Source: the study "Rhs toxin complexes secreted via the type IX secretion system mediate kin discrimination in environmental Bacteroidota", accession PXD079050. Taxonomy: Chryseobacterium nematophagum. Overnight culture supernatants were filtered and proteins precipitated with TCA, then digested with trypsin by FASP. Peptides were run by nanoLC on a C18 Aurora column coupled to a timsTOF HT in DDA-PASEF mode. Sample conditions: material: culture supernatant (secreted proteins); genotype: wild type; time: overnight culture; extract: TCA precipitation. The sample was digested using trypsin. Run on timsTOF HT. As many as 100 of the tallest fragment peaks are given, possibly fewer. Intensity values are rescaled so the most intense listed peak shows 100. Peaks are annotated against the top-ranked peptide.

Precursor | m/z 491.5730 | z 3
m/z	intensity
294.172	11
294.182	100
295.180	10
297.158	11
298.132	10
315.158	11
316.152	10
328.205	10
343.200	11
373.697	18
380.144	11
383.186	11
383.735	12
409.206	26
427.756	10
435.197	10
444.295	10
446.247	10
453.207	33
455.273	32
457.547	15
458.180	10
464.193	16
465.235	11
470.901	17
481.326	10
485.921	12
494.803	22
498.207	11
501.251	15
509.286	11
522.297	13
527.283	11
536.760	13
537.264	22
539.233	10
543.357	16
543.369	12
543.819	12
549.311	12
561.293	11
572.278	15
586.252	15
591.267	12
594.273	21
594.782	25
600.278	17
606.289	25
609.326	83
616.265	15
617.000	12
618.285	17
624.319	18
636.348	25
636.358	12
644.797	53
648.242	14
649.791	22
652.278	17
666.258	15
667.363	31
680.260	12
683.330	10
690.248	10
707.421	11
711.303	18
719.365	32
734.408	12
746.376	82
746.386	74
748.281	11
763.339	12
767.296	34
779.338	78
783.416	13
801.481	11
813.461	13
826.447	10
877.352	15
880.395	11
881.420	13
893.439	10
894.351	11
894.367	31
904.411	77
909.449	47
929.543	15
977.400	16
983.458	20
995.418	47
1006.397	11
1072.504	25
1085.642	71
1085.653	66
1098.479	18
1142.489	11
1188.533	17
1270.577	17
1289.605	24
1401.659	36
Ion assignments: 294.182: y2 +FK | 409.206: y3 +D | 522.297: y4 +L | 609.326: y5 +S | 746.386: y6 +H | 373.697: y6^2 | 909.449: y7 +Y | 1072.504: y8 +Y | 536.760: y8^2 | 594.273: y9^2 +D | 644.797: y10^2 +T | 1270.577: y10-H2O | 316.152: SLD internal | 380.144: TDY internal | 453.207: HSLD internal | 464.193: YYH internal
Sequence: ALTDYYHSLDFK 0.99
Mods: none
Elemental formula: C69H97N15O21
Intensity explained: 26%
Bonds covered: 9 of 11
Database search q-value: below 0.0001
Precursor neutral mass: 1471.697 Da
Stretches of unproven order: A1-L2, F11-K12